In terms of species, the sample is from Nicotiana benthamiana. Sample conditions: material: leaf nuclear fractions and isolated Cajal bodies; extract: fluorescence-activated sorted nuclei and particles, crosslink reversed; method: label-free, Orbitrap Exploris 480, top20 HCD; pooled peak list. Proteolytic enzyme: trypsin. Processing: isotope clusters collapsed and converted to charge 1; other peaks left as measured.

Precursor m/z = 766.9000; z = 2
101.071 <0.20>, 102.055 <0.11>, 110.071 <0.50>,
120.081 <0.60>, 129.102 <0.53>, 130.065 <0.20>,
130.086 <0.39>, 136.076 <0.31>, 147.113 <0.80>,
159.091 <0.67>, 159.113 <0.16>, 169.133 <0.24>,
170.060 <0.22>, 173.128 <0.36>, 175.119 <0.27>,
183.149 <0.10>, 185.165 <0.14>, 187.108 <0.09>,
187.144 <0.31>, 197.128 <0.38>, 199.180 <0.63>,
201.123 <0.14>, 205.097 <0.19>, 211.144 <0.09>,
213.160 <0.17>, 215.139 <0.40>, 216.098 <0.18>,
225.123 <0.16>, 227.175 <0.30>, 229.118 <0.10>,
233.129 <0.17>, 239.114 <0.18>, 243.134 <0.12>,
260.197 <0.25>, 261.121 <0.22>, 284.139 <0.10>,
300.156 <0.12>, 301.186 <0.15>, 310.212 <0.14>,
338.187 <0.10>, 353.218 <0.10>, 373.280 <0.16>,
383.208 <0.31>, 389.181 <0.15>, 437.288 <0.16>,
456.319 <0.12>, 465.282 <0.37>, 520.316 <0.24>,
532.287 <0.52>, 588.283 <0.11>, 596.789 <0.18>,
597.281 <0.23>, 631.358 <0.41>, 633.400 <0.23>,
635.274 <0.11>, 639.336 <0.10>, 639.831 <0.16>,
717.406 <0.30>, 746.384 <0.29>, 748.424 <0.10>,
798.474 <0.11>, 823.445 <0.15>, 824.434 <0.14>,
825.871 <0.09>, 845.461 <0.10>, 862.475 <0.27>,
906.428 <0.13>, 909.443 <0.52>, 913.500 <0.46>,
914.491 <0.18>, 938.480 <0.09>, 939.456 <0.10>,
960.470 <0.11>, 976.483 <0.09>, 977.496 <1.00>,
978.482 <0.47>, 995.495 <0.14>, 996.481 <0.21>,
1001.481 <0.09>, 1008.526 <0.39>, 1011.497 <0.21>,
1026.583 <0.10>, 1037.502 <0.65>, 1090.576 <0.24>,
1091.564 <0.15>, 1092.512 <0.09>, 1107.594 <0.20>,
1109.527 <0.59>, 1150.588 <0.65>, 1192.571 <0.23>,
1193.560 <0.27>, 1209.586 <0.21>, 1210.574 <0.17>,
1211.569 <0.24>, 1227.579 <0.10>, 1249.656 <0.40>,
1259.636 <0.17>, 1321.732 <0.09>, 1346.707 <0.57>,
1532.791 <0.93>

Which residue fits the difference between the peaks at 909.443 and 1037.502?
The step is 128.059; glutamine (Q) has residue mass 128.059 and matches it.

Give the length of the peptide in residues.
The peptide has 12 residues.

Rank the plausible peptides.
WPVIQYDVPPYR, probability 99%

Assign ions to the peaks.
imm(Q) (101.071), imm(Y) (136.076), imm(W) (159.091), y1 (175.119), b2 (284.139), internal PVI (310.212), b3 (383.208), y4 (532.287), y5 (631.358), y6 (746.384), y7 (909.443), y8 (1037.502), y9 (1150.588), y10 (1249.656), y11 (1346.707), prec (1532.791)

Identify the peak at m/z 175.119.
The peak at m/z 175.119 is the ion y1, which here means the last residue (R), charge 1+.

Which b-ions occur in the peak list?
b2 and b3.

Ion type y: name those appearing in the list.
y1, y4, y5, y6, y7, y8, y9, y10 and y11.